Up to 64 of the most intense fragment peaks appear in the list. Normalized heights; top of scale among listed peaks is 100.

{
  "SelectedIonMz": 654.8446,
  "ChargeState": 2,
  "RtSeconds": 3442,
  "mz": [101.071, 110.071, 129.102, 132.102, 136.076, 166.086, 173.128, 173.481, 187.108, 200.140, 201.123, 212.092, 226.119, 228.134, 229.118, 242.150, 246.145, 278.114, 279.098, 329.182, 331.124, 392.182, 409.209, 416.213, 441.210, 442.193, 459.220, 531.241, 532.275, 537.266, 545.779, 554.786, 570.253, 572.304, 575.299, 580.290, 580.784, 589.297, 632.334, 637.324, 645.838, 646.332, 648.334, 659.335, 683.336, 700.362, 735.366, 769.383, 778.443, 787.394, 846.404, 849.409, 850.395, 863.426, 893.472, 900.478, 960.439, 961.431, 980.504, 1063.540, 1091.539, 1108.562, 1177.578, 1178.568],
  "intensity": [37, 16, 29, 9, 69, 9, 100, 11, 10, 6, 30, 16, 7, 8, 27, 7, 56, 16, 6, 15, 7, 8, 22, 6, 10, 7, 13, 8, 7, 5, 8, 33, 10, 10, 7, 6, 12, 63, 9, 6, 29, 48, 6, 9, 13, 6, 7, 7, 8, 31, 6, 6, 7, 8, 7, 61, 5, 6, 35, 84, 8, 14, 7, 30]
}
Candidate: SLQSDKQLYNL (0.99)
Elemental formula: C57H93N15O20 | Error: +1.9 ppm | Intensity explained: 77% | Backbone bonds with an ion: 9 of 10 | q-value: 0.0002 | Protein match: WD repeat-containing protein 75 (WDR75, Q8IWA0) | Protein positions: 362-372 | Species: Homo sapiens | Residues whose order the peaks leave open: S1-L2
Annotated peaks:
132.102  y1
246.145  y2
409.209  y3
778.443  y6
893.472  y7
980.504  y8
1108.562  y9
554.786  y9 2+
201.123  b2
329.182  b3
416.213  b4
531.241  b5
659.335  b6
787.394  b7
900.478  b8
1063.540  b9
532.275  b9 2+
1177.578  b10
589.297  b10 2+
228.134  y2-H2O
229.118  y2-NH3
392.182  y3-NH3
1091.539  y9-NH3
545.779  y9-H2O 2+
769.383  b7-H2O
580.290  b10-H2O 2+
580.784  b10-NH3 2+
173.128  a2
645.838  prec-H2O 2+
646.332  prec-NH3 2+
242.150  int. LQ
278.114  int. YN
331.124  int. QSD
459.220  int. QSDK
101.071  immonium Q
136.076  immonium Y

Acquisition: This one is from Homo sapiens. Data were acquired on peptides that had not been treated with a protease. Spectra were acquired by HCD fragmentation; the instrument was Orbitrap Fusion.